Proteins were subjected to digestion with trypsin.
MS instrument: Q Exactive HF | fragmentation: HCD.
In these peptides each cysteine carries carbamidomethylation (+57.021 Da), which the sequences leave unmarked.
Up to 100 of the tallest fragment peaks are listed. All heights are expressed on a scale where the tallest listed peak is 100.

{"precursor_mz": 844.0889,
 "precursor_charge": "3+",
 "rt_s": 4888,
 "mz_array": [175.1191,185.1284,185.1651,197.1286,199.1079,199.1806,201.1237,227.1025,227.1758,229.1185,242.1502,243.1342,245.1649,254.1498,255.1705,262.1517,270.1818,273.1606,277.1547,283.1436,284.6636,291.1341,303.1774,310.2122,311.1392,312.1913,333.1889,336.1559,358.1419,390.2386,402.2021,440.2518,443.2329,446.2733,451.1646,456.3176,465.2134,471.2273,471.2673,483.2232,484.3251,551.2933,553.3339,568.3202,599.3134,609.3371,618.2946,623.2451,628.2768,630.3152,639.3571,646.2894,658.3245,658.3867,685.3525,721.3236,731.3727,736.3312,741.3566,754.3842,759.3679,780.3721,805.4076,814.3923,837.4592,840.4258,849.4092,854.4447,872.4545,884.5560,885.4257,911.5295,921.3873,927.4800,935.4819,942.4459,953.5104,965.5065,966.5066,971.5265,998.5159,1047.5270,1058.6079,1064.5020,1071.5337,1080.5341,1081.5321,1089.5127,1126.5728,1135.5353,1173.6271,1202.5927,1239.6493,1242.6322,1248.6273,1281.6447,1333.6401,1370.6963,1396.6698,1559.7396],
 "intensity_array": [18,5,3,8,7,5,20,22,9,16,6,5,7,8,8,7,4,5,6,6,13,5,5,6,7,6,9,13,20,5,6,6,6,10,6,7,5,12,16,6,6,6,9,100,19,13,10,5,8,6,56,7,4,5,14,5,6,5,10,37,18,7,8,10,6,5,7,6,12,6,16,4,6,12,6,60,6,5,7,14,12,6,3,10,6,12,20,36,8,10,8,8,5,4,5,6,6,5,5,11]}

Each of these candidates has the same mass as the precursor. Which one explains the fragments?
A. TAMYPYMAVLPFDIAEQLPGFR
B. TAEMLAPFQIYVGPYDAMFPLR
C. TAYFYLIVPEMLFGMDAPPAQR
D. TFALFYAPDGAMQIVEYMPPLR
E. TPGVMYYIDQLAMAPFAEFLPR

C = TAYFYLIVPEMLFGMDAPPAQR.

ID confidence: secure
Interpreted peaks:
m/z 175.1191: y1
m/z 303.1774: y2
m/z 471.2673: y4
m/z 568.3202: y5
m/z 284.6636: y5 2+
m/z 639.3571: y6
m/z 754.3842: y7
m/z 885.4257: y8
m/z 942.4459: y9
m/z 1089.5127: y10
m/z 1202.5927: y11
m/z 1333.6401: y12
m/z 1559.7396: y14
m/z 780.3721: y14 2+
m/z 336.1559: b3
m/z 483.2232: b4
m/z 646.2894: b5
m/z 759.3679: b6
m/z 872.4545: b7
m/z 971.5265: b8
m/z 551.2933: y5-NH3
m/z 658.3245: y12-H2O 2+
m/z 465.2134: b4-H2O
m/z 628.2768: b5-H2O
m/z 741.3566: b6-H2O
m/z 854.4447: b7-H2O
m/z 953.5104: b8-H2O
m/z 618.2946: a5
m/z 731.3727: a6
m/z 197.1286: int VP
m/z 199.1079: int PE-CO
m/z 199.1806: int LI-CO
m/z 227.1025: int PE
m/z 227.1758: int LI
m/z 277.1547: int YL
m/z 283.1436: int YF-CO
m/z 310.2122: int IVP
m/z 311.1392: int YF
m/z 358.1419: int PEM
m/z 390.2386: int YLI
m/z 451.1646: int FGMD
m/z 471.2273: int PEML